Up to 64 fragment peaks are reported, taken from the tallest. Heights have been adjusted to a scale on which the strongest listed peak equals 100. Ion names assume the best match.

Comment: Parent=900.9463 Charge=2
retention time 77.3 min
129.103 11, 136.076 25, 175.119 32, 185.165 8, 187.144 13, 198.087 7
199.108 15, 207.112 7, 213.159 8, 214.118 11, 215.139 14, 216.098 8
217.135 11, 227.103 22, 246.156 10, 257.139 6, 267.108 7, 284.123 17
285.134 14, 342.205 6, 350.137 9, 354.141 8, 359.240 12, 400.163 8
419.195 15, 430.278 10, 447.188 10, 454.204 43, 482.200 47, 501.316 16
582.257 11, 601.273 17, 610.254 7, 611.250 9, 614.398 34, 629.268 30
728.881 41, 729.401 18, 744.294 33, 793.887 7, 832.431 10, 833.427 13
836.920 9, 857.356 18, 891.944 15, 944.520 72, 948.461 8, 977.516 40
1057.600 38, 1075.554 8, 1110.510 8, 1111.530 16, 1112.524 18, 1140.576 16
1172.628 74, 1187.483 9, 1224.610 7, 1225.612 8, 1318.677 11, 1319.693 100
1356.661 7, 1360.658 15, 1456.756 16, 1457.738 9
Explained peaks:
* 1319.693 = y12
* 1172.628 = y11
* 944.520 = y9
* 482.200 = b5
* 454.204 = a5
* 728.881 = y13++
* 1057.600 = y10
* 614.398 = y6
* 744.294 = b7
* 175.119 = y1
* 629.268 = b6
* 601.273 = a6
* 1456.756 = y13
* 501.316 = y5
* 891.944 = prec-H2O++
* 285.134 = int HF
* 359.240 = y3
* 430.278 = y4
* 246.156 = y2
* 836.920 = y15++
* 400.163 = int HFD
* 216.098 = b3
* 354.141 = int SEH
* 267.108 = int EH
* 198.087 = b3-H2O
* 257.139 = int HF-CO
Peptide: GASEHFDISQDIAALAR, 99%
Modified residues: none; Formula: C77H121N23O27; Calculated mass: 1799.8802 Da; Matched intensity: 60%; Cleavages seen: 13 of 16; Protein: Pseudouridine-5'-phosphate glycosidase (psuG, Q1D739); Residues: 131-147; Protein's organism: Myxococcus xanthus; Observed mass: 1799.878 Da; Order taken from the database: G1-A2, S9-D11

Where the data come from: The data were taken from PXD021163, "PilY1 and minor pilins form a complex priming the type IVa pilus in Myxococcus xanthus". Sample: Myxococcus xanthus DK 1622. The sample: strain: DK1622 derivative. The proteins had been digested by trypsin. Mass spectrometer: Q Exactive.